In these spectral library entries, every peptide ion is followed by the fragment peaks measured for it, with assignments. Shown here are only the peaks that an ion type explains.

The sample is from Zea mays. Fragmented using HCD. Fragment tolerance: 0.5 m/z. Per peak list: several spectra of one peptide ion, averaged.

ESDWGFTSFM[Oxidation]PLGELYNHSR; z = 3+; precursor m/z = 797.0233
[159.1, 41] (imm(W))
[175.2, 8] (y1)
[199.1, 7] (b2-H2O)
[262.2, 9] (y2)
[314.2, 11] (b3-H2O)
[332.2, 10] (b3)
[399.3, 9] (y3)
[500.3, 8] (b4-H2O)
[513.3, 11] (y4)
[557.3, 14] (b5-H2O)
[593.5, 29] (y10 2+)
[667.1, 9] (y11 2+)
[676.4, 20] (y5)
[789.5, 16] (y6)
[834.6, 11] (y14 2+)
[918.6, 11] (y7)
[936.7, 12] (y16 2+)
[975.6, 46] (y8)
[976.6, 19] (y8 isotope)
[1088.7, 10] (y9)
[1168.7, 9] (y10-NH3)
[1185.7, 100] (y10)
[1186.7, 53] (y10 isotope)
P(correct): 0.99

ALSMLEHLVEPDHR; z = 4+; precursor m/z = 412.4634
[157.1, 43] (a2 or y1-H2O)
[175.1, 25] (y1)
[294.2, 9] (y2-H2O)
[312.2, 100] (y2)
[433.3, 4] (y7 2+)
[501.9, 8] (y8 2+)
[524.3, 27] (y4)
[525.3, 6] (y4 isotope)
[635.4, 5] (y5-H2O)
[653.5, 10] (y5)
[734.4, 2] (y6-H2O)
[752.4, 22] (y6)
[753.4, 8] (y6 isotope)
[865.5, 17] (y7)
[866.6, 6] (y7 isotope)
[1002.6, 3] (y8)
P(correct): 0.99